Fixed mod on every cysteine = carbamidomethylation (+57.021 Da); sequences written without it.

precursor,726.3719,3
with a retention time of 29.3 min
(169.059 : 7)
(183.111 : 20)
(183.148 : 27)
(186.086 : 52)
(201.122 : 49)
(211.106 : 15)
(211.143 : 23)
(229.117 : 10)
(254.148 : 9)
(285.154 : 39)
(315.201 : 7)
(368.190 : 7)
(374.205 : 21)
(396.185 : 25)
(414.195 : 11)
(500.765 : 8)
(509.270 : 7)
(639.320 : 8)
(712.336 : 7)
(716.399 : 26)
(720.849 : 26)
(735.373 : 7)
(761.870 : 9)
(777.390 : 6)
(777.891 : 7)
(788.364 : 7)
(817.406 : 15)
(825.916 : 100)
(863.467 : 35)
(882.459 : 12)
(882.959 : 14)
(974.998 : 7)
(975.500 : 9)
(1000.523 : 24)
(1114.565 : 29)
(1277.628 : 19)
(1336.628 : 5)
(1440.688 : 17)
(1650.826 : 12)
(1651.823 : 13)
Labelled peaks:
183.148	IP-CO internal
186.086	GQ internal
201.122	a2
211.106	b2-H2O
211.143	IP internal
229.117	b2
285.154	VGQ internal
315.201	y3
374.205	PIY internal
396.185	b4-H2O
414.195	b4
500.765	y9 2+
509.270	b5-H2O
639.320	y11 2+
712.336	y12-NH3 2+
716.399	y7
720.849	y12 2+
777.390	y13 2+
777.891	y13 2+ M+1
788.364	PIYYNH internal
817.406	y14-NH3 2+
825.916	y14 2+
863.467	y8
882.459	y15 2+
882.959	y15 2+ M+1
974.998	y17 2+
975.500	y17 2+ M+1
1000.523	y9
1114.565	y10
1277.628	y11
1440.688	y12
1650.826	y14
1651.823	y14 M+1
Match: EVGQIPIYYNHFSTGRPAK
Reliability: 99%
Other possibilities: none found
PTMs: none; Molecular formula: C100H149N27O28; Monoisotopic mass: 2176.1065 Da; Mass error: -5.8 ppm; Matched intensity: 91%; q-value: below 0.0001; From protein: Periplasmic beta-glucosidase (Fjoh_1567, A5FJM5); Location: 577-595; Precursor neutral mass: 2176.094 Da

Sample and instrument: The sample was prepared from Flavobacterium johnsoniae UW101. Conditions of this sample: strain: UW101; material: soluble fraction; extract: SDS-PAGE gel bands, trypsin digest. The peptides come from proteins digested with trypsin. The experiment used Orbitrap Fusion Lumos as its mass spectrometer.